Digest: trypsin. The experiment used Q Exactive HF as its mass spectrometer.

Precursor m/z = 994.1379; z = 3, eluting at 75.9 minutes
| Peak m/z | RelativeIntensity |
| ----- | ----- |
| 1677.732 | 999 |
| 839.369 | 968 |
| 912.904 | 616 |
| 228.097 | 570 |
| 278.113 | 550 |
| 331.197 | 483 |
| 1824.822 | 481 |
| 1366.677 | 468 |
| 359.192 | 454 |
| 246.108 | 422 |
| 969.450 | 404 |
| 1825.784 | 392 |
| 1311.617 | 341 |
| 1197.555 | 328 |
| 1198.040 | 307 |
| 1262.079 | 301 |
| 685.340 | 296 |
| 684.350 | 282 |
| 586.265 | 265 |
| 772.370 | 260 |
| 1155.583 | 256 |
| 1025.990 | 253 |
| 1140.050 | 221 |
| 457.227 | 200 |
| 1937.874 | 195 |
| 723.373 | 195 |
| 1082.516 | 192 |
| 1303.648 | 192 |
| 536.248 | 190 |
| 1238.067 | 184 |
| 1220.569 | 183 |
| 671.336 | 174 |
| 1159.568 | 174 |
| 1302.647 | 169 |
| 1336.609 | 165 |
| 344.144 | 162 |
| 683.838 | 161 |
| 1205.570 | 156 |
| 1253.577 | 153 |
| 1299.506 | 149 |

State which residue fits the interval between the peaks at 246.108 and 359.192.
That is a gap of 113.084, so it matches leucine or isoleucine (L/I) (residue mass 113.084).

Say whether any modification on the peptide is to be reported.
Yes, the following: carbamidomethylation on C16 and carbamidomethylation on C24.

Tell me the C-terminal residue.
Lysine [K].

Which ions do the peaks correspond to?
536.248 = y4, 772.370 = y6 +HV, 1336.609 = y10, 1677.732 = y13 +PED, 839.369 = y13++, 912.904 = y14++ +F, 1937.874 = y15 +I, 969.450 = y15++, 1025.990 = y16++ +I, 1140.050 = y18++ +DL, 1197.555 = y19++ +D, 1262.079 = y20++ +E, 1311.617 = y21++ +V, 246.108 = b3 +STG, 359.192 = b4 +I, 228.097 = b3-H2O, 331.197 = a4, 344.144 = int(VED), 457.227 = int(IVED)

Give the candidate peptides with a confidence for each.
STGIVEDDLIIFPEDC(cam)EFKHVTQC(cam)K (0.99)